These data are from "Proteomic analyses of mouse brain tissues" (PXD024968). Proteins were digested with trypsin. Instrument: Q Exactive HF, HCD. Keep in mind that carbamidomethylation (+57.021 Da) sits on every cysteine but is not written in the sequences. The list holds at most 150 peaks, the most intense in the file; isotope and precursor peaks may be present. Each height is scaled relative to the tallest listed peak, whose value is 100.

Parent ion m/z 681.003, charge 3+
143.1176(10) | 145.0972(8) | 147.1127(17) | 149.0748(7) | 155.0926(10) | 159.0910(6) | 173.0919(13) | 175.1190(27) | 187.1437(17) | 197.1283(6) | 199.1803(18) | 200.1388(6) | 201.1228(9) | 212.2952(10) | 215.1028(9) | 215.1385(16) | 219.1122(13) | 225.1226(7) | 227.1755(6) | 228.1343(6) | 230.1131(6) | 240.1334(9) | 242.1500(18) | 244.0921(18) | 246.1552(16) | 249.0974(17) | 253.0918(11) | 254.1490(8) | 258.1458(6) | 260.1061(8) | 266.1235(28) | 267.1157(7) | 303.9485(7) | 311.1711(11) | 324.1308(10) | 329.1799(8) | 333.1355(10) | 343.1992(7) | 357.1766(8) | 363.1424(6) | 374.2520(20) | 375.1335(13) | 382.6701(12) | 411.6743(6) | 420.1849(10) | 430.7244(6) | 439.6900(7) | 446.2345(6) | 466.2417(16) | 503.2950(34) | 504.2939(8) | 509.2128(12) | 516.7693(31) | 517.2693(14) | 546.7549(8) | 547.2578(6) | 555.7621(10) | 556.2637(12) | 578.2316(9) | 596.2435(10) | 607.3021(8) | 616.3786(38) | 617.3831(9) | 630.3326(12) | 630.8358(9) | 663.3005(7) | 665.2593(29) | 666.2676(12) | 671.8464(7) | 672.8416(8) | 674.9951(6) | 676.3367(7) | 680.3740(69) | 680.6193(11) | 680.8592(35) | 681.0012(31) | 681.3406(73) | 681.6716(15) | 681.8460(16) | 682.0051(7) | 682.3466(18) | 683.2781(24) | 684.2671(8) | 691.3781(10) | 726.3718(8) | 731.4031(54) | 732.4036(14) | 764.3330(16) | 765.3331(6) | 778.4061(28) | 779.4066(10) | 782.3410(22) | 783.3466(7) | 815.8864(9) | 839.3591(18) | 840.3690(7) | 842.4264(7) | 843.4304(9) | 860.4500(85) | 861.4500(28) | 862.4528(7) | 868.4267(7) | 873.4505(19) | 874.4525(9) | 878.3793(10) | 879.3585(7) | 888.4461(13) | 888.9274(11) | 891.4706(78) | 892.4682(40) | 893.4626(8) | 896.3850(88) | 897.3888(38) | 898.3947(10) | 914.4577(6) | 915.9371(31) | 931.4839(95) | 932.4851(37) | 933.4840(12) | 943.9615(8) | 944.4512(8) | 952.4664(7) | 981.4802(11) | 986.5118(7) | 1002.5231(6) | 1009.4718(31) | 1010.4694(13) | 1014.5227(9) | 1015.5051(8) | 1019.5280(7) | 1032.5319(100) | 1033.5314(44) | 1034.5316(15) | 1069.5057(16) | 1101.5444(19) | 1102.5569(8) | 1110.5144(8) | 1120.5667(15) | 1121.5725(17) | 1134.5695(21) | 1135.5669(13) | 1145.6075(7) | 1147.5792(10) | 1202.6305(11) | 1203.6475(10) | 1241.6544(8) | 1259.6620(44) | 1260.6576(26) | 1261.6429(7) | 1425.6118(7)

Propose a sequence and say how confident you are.
HQDQSSVGGLTAEDIEKAR, probability 99%

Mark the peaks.
y1 = 175.12, y2 = 246.16, y3 = 374.25, y4 = 503.30, y5 = 616.38, y6 = 731.40, y7 = 860.45, y7 2+ = 430.72, y8 = 931.48, y8 2+ = 466.24, y9 = 1032.53, y9 2+ = 516.77, y10 = 1145.61, y11 = 1202.63, y12 = 1259.66, y12 2+ = 630.33, y17 2+ = 888.45, y18 2+ = 952.47, b2 = 266.12, b4 = 509.21, b5 = 596.24, b6 = 683.28, b7 = 782.34, b8 = 839.36, b8 2+ = 420.18, b9 = 896.39, b10 = 1009.47, b11 = 1110.51, b11 2+ = 555.76, b14 = 1425.61, y7-H2O = 842.43, y7-NH3 = 843.43, y8-NH3 = 914.46, y9-H2O = 1014.52, y9-NH3 = 1015.51, y12-H2O = 1241.65, y18-NH3 2+ = 943.96, b2-NH3 = 249.10, b3-H2O = 363.14, b5-H2O = 578.23, b6-H2O = 665.26, b6-H2O 2+ = 333.14, b7-H2O = 764.33, b7-H2O 2+ = 382.67, b8-NH3 2+ = 411.67, b9-H2O = 878.38, b9-NH3 = 879.36, b9-H2O 2+ = 439.69, b11-H2O 2+ = 546.75, a10 = 981.48, prec-H2O 3+ = 675.00, prec 3+ = 681.00, int(TA-CO) = 145.10, int(TA) = 173.09, int(LT-CO) = 187.14, int(LT-H2O) = 197.13, int(KA) = 200.14, int(LT) = 215.14, int(GGL) = 228.13, int(EK-H2O) = 240.13, int(QD) = 244.09, int(EK) = 258.15, int(EKA-H2O) = 311.17, int(EKA) = 329.18, int(GLTA) = 343.20, y4 13C = 504.29, y9 2+ 13C = 517.27, b11-H2O 2+ 13C = 547.26, b11 2+ 13C = 556.26, y5 13C = 617.38, y12 2+ 13C = 630.84, b6-H2O 13C = 666.27, prec 3+ 13C = 681.34, prec 3+ 13C2 = 681.67, prec 3+ 13C3 = 682.01, y6 13C = 732.40, b7-H2O 13C = 765.33, b7 13C = 783.35, b8 13C = 840.37, y7 13C = 861.45, y7 13C2 = 862.45, b9 13C = 897.39, b9 13C2 = 898.39, y8 13C = 932.49, y8 13C2 = 933.48, b10 13C = 1010.47, y9 13C = 1033.53, y9 13C2 = 1034.53, y12 13C = 1260.66

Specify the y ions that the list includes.
y1, y2, y3, y4, y5, y6, y7, y8, y9, y10, y11, y12, y17 and y18.

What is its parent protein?
Atypical kinase COQ8A, mitochondrial (Coq8a, Q60936), residues 161 to 179.

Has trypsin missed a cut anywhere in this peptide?
1, on the C-terminal side of K17.